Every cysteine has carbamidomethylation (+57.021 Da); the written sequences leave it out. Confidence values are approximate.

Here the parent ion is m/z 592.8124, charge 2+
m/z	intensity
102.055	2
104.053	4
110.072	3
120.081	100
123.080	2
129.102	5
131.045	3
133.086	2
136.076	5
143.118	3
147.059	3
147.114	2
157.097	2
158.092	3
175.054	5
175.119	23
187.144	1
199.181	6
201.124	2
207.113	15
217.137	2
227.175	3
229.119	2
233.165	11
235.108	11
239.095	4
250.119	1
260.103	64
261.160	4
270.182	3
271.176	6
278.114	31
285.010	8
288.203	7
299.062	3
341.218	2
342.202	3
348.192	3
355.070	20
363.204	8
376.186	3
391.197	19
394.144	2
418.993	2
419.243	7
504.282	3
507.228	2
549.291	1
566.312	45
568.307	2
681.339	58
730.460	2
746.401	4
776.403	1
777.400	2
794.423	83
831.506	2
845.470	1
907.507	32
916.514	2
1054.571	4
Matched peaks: 104.053 (imm M) | 120.081 (imm F) | 131.045 (b1) | 158.092 (y1-NH3) | 175.119 (y1) | 199.181 (IL-CO internal) | 201.124 (LD-CO internal) | 227.175 (IL internal) | 229.119 (LD internal) | 233.165 (FI-CO internal) | 250.119 (a2) | 260.103 (b2-H2O) | 261.160 (FI internal) | 271.176 (y2-NH3) | 278.114 (b2) | 288.203 (y2) | 342.202 (ILD internal) | 363.204 (a3) | 376.186 (LDF internal) | 391.197 (b3) | 394.144 (DFM internal) | 419.243 (y3) | 504.282 (b4) | 507.228 (LDFM internal) | 549.291 (y4-NH3) | 566.312 (y4) | 681.339 (y5) | 777.400 (y6-NH3) | 794.423 (y6) | 907.507 (y7) | 1054.571 (y8)
Interpretation: [Carbamyl]-SFILDFMLR (prob. 0.85) or [Carbamyl]-SFLLDFMLR (prob. 0.15)
These differ only by I and L, which have the same mass.
PTMs: carbamylation on the N-terminus
Monoisotopic mass: 1183.6060 Da
Precursor error: +3.6 ppm
Bond coverage: 8 of 8

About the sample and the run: Sample origin: Homo sapiens. The sample: material: cell line; strain: KURAMOCHI. Enzyme used for proteolysis: trypsin. Method used for fragmentation: HCD.